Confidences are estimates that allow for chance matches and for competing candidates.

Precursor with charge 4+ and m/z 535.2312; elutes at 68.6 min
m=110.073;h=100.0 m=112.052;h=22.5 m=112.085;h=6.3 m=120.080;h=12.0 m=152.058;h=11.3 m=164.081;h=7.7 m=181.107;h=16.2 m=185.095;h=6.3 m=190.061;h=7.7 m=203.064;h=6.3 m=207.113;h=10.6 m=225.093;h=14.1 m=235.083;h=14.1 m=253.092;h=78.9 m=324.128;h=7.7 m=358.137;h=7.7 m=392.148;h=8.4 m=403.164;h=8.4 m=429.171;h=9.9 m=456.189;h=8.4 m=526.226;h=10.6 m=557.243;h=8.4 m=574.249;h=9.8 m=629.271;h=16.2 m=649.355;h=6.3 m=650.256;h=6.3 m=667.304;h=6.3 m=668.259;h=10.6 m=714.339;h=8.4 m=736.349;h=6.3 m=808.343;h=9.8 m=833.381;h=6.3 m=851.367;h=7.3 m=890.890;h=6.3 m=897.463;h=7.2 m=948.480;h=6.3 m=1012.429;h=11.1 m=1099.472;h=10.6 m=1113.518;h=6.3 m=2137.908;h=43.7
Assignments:
  110.073 imm(H)
  112.085 imm(R-NH3)
  120.080 imm(F)
  185.095 int. PS
  203.064 y2-H2O
  225.093 a2
  235.083 b2-H2O
  253.092 b2
  324.128 int. AHD
  358.137 y3
  403.164 b8++
  429.171 y4
  526.226 y5
  629.271 y18+++
  650.256 b7-H2O
  667.304 y12++
  668.259 b7
  851.367 y16++
  890.890 b17++
  1012.429 y9
  1099.472 y10
  2137.908 p
Top hit: HDPSSGSHSFSDNTRPAHDS (confidence 90%)
Mods: none
Formula: C86H124N30O35
Error: +5.2 ppm
Bond coverage: 9 of 19
Observed mass: 2136.896 Da

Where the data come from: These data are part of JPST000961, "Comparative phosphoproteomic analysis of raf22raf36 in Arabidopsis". Sample species: Arabidopsis thaliana. Enzymatic digestion was performed using trypsin. The instrument in this experiment was TripleTOF 5600.